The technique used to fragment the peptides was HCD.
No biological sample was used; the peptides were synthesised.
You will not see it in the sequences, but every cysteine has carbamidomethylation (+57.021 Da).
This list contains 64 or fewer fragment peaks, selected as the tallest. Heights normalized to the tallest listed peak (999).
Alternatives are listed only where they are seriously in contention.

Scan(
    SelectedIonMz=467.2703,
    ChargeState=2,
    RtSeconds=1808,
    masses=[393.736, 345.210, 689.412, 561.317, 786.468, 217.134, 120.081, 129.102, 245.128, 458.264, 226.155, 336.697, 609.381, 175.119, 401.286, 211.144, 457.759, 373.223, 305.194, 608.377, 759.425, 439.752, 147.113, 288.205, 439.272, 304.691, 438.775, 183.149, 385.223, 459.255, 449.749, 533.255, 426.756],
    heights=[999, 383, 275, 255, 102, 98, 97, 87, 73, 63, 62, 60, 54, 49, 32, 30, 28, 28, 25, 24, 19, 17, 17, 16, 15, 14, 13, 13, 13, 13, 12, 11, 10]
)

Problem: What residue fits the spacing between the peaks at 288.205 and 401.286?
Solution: They sit 113.081 apart, and that matches leucine or isoleucine (L/I) (residue mass 113.084).

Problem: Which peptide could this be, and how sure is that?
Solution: FPKCILR
Posterior probability: 0.99

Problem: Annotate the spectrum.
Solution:
y1 +R	175.119
y2 +L	288.205
y3 +I	401.286
y4 +C	561.317
y5 +K	689.412
y5^2+	345.210
y6 +P	786.468
y6^2+	393.736
b2 +FP	245.128
b3 +K	373.223
b4 +C	533.255
b6 +IL	759.425
y5-17^2+	336.697
y6-17^2+	385.223
a2	217.134
p-18^2+	458.264
internal PK	226.155
immonium F	120.081